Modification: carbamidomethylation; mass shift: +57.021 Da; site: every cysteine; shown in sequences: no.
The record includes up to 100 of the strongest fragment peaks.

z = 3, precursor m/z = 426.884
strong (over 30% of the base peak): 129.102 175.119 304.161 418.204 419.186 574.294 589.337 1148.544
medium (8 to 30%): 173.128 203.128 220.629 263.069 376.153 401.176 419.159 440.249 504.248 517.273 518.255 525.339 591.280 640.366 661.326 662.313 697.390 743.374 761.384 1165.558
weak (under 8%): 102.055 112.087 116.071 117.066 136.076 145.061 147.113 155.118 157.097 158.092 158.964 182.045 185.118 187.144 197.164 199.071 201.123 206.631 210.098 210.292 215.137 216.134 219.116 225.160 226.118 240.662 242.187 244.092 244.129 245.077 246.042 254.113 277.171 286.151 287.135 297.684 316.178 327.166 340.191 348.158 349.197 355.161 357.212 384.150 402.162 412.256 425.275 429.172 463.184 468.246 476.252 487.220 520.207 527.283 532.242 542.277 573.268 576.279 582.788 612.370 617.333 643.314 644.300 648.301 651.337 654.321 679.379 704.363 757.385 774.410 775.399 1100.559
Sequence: LKDM[Oxidation]LSGVNER via the M+1 peak (possible, 55%) or LKDM[Oxidation]LSGVN[Deamidated]ER (unlikely, 35%)
The 1 Da shift has two readings: isotope or deamidation.
Source protein: Uncharacterized protein (NCAV_1162, A0A2K5ARU7); Protein positions: 60-70; Taxon: Candidatus Nitrosocaldus; Precursor neutral mass: 1277.630 Da (M+1 peak)
Ion assignments (first sequence): 175.119 -> y1 | 304.161 -> y2 | 418.204 -> y3 | 517.273 -> y4 | 574.294 -> y5 | 661.326 -> y6 | 774.410 -> y7 | 582.788 -> y10(2+) | 242.187 -> b2 | 357.212 -> b3 | 504.248 -> b4 | 617.333 -> b5 | 704.363 -> b6 | 761.384 -> b7 | 158.092 -> y1-NH3 | 286.151 -> y2-H2O | 287.135 -> y2-NH3 | 401.176 -> y3-NH3 | 643.314 -> y6-H2O | 644.300 -> y6-NH3 | 757.385 -> y7-NH3 | 225.160 -> b2-NH3 | 440.249 -> b4-CH4SO | 487.220 -> b4-NH3 | 640.366 -> b6-CH4SO | 697.390 -> b7-CH4SO | 743.374 -> b7-H2O | 476.252 -> a4 | 589.337 -> a5 | 117.066 -> internal SG-CO | 129.102 -> internal GV-CO | 145.061 -> internal SG | 157.097 -> internal GV | 173.128 -> internal LS-CO | 201.123 -> internal LS | 216.134 -> internal KD-CO | 244.092 -> internal NE | 244.129 -> internal KD | 263.069 -> internal DM[Oxidation] | 348.158 -> internal M[Oxidation]LS | 376.153 -> internal DM[Oxidation]L | 463.184 -> internal DM[Oxidation]LS | 102.055 -> imm(E) | 112.087 -> imm(R-NH3)

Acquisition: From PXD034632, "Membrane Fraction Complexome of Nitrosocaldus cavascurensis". The analysed material came from Candidatus Nitrosocaldus cavascurensis. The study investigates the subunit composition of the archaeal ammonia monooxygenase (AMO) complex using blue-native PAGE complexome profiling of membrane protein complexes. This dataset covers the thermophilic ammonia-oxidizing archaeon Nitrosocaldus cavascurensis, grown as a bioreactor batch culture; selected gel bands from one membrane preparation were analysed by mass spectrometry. Experimental condition: material: cell membrane fraction; medium: freshwater medium with 1 mM ammonium chloride and 1 mM pyruvate; setting: bioreactor batch culture at 68 °C, pH 7.0; extract: n-dodecyl-beta-D-maltoside solubilized membrane proteins, blue-native PAGE gel bands. Digest: trypsin. The instrument was Q Exactive HF. Charge deconvolution was applied to those fragments whose charge was readable.